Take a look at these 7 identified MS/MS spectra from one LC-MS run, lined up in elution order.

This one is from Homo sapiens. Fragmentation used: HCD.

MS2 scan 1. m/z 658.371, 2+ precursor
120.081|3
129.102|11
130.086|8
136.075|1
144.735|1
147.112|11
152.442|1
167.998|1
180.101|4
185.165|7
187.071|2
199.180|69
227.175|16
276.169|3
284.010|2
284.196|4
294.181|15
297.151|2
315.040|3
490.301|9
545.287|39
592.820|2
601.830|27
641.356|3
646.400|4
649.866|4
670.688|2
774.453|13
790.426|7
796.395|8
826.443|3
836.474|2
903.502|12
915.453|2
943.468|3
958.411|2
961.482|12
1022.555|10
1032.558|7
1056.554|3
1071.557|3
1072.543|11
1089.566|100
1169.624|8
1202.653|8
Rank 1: LIGEEQRPVFK (99%)
Intensity explained: 86%
Protein match: KICSTOR complex protein ITFG2 (ITFG2, Q969R8)
Protein's organism: Homo sapiens
Measured neutral mass: 1314.727 Da
Assigned peaks: 1089.566 = y9, 199.180 = a2, 545.287 = y9²⁺, 601.830 = y10²⁺, 227.175 = b2, 294.181 = y2, 774.453 = y6, 903.502 = y7, 147.112 = y1, 129.102 = y1-H2O, 1072.543 = y9-NH3, 1022.555 = b9, 490.301 = y4, 1202.653 = y10, 1169.624 = b10, 130.086 = y1-NH3, 1032.558 = y8, 284.196 = b3, 646.400 = y5, 649.866 = p-NH3²⁺, 1071.557 = y9-H2O, 826.443 = b7, 120.081 = immonium F, 276.169 = y2-H2O, 592.820 = y10-H2O²⁺, 187.071 = int(GE)

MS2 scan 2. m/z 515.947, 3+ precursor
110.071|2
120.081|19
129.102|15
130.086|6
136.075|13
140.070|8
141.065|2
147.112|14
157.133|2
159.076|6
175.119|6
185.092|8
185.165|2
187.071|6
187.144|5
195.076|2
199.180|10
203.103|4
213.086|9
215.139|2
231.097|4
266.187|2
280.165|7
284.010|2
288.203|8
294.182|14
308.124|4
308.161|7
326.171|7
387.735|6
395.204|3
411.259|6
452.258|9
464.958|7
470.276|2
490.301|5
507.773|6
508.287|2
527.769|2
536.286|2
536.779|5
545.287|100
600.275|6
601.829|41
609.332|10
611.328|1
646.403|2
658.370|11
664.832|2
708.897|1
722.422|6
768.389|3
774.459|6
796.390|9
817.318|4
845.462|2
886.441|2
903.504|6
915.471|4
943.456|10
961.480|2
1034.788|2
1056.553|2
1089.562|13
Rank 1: ETLIGEEQRPVFK (99%)
Intensity explained: 65%
Protein match: KICSTOR complex protein ITFG2 (ITFG2, Q969R8)
Protein's organism: Homo sapiens
Measured neutral mass: 1544.819 Da
Assigned peaks: 545.287 = y9²⁺, 601.829 = y10²⁺, 120.081 = immonium F, 129.102 = y1-H2O, 147.112 = y1, 294.182 = y2, 1089.562 = y9, 658.370 = y11²⁺, 213.086 = b2-H2O, 452.258 = y7²⁺, 326.171 = b3-H2O, 903.504 = y7, 130.086 = y1-NH3, 387.735 = y6²⁺, 774.459 = y6, 187.071 = int(GE), 507.773 = y8-H2O²⁺, 159.076 = int(GE-CO), 536.779 = y9-NH3²⁺, 490.301 = y4, 187.144 = int(TL-CO), 203.103 = a2, 231.097 = b2, 536.286 = y9-H2O²⁺, 215.139 = int(TL), 646.403 = y5, 708.897 = y12²⁺

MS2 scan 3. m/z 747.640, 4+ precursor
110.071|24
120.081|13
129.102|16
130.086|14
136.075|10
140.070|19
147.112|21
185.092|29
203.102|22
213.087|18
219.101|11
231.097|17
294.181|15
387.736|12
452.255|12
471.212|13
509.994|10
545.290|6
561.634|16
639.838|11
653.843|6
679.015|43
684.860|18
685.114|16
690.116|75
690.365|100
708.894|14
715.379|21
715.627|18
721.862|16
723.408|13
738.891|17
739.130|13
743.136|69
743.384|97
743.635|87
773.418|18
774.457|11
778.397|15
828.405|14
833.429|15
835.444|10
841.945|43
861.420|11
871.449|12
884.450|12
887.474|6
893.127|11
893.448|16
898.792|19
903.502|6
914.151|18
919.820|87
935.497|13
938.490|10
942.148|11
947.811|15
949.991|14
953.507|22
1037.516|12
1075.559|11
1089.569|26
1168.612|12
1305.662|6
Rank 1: DLTPAKVLDASGHHETLIGEEQRPVFK (90%)
Intensity explained: 54%
Protein match: KICSTOR complex protein ITFG2 (ITFG2, Q969R8)
Protein's organism: Homo sapiens
Measured neutral mass: 2986.531 Da
Assigned peaks: 743.384 = p-NH3⁴⁺, 743.635 = p-NH3⁴⁺ isotope, 743.136 = p-H2O⁴⁺, 679.015 = y18³⁺, 841.945 = y14²⁺, 1089.569 = y9, 110.071 = immonium H, 203.102 = int(ET-CO), 147.112 = y1, 898.792 = b25³⁺, 213.087 = int(ET-H2O), 773.418 = y13²⁺, 231.097 = int(ET), 561.634 = y14³⁺, 129.102 = y1-H2O, 721.862 = b14²⁺, 893.448 = b17²⁺, 833.429 = b23³⁺, 947.811 = b26³⁺, 294.181 = y2, 949.991 = b18²⁺, 130.086 = y1-NH3, 708.894 = y12²⁺, 828.405 = b16-NH3²⁺, 120.081 = immonium F, 884.450 = b17-H2O²⁺, 387.736 = y6²⁺, 452.255 = y7²⁺, 1168.612 = b12, 774.457 = y6, 545.290 = y9²⁺, 1305.662 = b13, 903.502 = y7

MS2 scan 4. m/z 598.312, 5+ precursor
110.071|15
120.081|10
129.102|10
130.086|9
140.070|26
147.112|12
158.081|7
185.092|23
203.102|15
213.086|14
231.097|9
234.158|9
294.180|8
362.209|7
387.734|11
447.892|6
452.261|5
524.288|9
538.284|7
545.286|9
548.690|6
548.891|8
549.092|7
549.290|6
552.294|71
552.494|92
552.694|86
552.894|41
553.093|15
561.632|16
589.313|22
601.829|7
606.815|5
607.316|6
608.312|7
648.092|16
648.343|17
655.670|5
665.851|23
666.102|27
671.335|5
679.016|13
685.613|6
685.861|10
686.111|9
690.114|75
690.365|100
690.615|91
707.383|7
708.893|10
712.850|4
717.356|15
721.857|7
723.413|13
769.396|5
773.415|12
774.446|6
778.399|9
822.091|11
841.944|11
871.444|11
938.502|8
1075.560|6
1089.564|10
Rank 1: DLTPAKVLDASGHHETLIGEEQRPVFK (90%)
Intensity explained: 28%
Protein match: KICSTOR complex protein ITFG2 (ITFG2, Q969R8)
Protein's organism: Homo sapiens
Measured neutral mass: 2986.524 Da
Assigned peaks: 552.694 = y25⁵⁺, 552.894 = y25⁵⁺ isotope, 561.632 = y14³⁺, 717.356 = y19³⁺, 110.071 = immonium H, 553.093 = y25⁵⁺ 2nd isotope, 679.016 = y18³⁺, 773.415 = y13²⁺, 147.112 = y1, 841.944 = y14²⁺, 387.734 = y6²⁺, 708.893 = y12²⁺, 120.081 = immonium F, 1089.564 = y9, 129.102 = y1-H2O, 545.286 = y9²⁺, 130.086 = y1-NH3, 294.180 = y2, 601.829 = y10²⁺, 607.316 = y15³⁺

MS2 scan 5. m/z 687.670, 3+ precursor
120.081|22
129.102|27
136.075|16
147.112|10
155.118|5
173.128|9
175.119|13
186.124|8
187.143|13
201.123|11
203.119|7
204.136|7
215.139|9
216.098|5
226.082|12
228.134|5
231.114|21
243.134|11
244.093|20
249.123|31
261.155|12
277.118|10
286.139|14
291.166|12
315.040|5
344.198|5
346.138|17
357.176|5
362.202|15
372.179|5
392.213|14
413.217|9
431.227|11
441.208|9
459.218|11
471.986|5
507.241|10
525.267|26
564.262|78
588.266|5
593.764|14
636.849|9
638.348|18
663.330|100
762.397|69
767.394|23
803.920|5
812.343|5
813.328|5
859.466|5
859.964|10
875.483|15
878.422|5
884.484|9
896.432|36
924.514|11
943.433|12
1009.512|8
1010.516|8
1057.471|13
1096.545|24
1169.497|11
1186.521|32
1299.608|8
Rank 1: LGDVDNDTLNELVVGDTSGK (99%)
Intensity explained: 53%
Protein match: KICSTOR complex protein ITFG2 (ITFG2, Q969R8)
Protein's organism: Homo sapiens
Measured neutral mass: 2059.988 Da
Assigned peaks: 663.330 = y7, 564.262 = y6, 762.397 = y8, 1186.521 = b11, 129.102 = y1-H2O, 244.093 = int(NE), 875.483 = y9, 392.213 = y4, 286.139 = b3, 1057.471 = b10, 187.143 = int(TL-CO), 943.433 = b9, 291.166 = y3, 226.082 = int(NE-H2O), 1169.497 = b11-NH3, 243.134 = int(EL), 147.112 = y1, 507.241 = y5, 215.139 = int(TL), 186.124 = y2-H2O, 1299.608 = b12, 204.136 = y2, 812.343 = b8-H2O, 357.176 = int(LNE), 813.328 = b8-NH3, 228.134 = int(LN), 216.098 = int(NE-CO)

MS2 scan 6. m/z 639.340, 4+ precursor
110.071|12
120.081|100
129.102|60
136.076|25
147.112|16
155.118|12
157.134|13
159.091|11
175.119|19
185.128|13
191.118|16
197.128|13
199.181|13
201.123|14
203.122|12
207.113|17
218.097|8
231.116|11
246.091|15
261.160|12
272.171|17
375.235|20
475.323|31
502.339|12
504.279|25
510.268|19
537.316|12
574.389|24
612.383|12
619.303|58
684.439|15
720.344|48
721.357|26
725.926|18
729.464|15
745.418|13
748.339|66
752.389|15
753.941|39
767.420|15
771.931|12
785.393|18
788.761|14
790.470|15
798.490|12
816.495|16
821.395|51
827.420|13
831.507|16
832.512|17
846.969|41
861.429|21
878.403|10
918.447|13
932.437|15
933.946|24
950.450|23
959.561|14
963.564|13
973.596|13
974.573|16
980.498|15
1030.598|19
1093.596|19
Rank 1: FRWEELGEGPEHLTGQLVSLKK picked at isotope +1 (90%)
Intensity explained: 45%
Protein match: KICSTOR complex protein ITFG2 (ITFG2, Q969R8)
Protein's organism: Homo sapiens
Measured neutral mass: 2553.331 Da (M+1 peak)
Assigned peaks: 120.081 = immonium F, 748.339 = b5, 129.102 = y1-H2O, 619.303 = b4, 720.344 = a5, 846.969 = y16²⁺, 753.941 = y14²⁺, 475.323 = y4, 933.946 = b16²⁺, 574.389 = y5, 861.429 = b6, 147.112 = y1, 918.447 = b7, 745.418 = y14-NH3²⁺, 973.596 = y9, 110.071 = immonium H, 612.383 = y11²⁺, 159.091 = immonium W

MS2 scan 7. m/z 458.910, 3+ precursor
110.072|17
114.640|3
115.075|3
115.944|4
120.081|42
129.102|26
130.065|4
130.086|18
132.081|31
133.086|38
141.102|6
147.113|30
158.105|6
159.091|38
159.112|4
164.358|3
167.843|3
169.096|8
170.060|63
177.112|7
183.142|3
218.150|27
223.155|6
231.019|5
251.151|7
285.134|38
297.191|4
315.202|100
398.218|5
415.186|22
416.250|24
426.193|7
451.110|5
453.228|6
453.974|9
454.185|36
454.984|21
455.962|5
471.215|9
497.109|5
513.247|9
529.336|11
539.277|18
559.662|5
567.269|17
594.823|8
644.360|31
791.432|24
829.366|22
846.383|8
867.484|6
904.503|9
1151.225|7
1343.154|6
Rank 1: WFHLFDLTPAK (99%)
Intensity explained: 58%
Protein match: KICSTOR complex protein ITFG2 (ITFG2, Q969R8)
Protein's organism: Homo sapiens
Measured neutral mass: 1373.708 Da
Assigned peaks: 315.202 = y3, 120.081 = immonium F, 285.134 = int(FH), 159.091 = immonium W, 644.360 = y6, 147.113 = y1, 218.150 = y2, 129.102 = y1-H2O, 791.432 = y7, 416.250 = y4, 130.086 = y1-NH3, 110.072 = immonium H, 529.336 = y5, 471.215 = b3, 513.247 = int(HLFD), 904.503 = y8, 594.823 = y10²⁺, 846.383 = b6, 169.096 = int(PA), 251.151 = int(HL), 158.105 = y3²⁺, 141.102 = int(PA-CO), 223.155 = int(HL-CO), 398.218 = int(FHL), 297.191 = y3-H2O